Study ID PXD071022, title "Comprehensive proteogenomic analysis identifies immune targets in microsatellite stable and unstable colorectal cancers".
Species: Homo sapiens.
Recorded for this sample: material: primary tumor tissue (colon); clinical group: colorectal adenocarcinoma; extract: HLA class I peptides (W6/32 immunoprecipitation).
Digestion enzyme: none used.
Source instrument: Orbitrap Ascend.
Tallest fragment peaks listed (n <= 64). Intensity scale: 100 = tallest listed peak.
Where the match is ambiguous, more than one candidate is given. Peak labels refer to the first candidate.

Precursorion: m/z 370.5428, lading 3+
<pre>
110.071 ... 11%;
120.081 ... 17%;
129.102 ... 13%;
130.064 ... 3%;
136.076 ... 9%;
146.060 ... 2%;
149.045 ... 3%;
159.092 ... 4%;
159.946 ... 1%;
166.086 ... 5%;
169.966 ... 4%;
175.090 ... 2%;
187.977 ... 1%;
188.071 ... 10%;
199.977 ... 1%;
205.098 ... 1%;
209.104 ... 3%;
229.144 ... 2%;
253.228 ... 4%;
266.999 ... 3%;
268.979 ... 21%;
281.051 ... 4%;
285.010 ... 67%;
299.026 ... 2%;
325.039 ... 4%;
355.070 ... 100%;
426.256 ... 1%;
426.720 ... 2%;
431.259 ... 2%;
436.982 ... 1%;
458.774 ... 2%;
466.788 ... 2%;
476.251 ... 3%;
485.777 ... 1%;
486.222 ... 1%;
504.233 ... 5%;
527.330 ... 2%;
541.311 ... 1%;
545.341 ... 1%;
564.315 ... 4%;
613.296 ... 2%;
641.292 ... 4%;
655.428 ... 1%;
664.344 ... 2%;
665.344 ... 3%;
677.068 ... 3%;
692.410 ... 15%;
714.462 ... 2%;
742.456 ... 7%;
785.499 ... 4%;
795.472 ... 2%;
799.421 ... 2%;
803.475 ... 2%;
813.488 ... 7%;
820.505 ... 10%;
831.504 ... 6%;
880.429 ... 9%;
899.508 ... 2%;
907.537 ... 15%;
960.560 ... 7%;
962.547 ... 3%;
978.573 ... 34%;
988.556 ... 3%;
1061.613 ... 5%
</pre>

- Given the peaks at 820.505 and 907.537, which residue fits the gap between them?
  The spacing comes out at 87.032. That corresponds to serine (S), residue mass 87.032.

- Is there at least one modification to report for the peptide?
  No.

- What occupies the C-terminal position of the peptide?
  F = phenylalanine.

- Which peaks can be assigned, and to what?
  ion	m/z
y1	166.086
y4	564.315
y5	692.410
y6	820.505
y7	907.537
y8	978.573
y6-NH3	803.475
y8-H2O	960.560
a2	175.090
internal-KREL	527.330
imm. F	120.081

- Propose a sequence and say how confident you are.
  MASKKRELF [near certain]

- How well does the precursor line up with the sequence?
  We calculate m/z 370.5427, so the error is +0.2 ppm.

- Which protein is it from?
  Thiol S-methyltransferase TMT1A (TMT1A, Q9H8H3), residues 51 to 59.

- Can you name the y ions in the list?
  y1, y4, y5, y6, y7 and y8.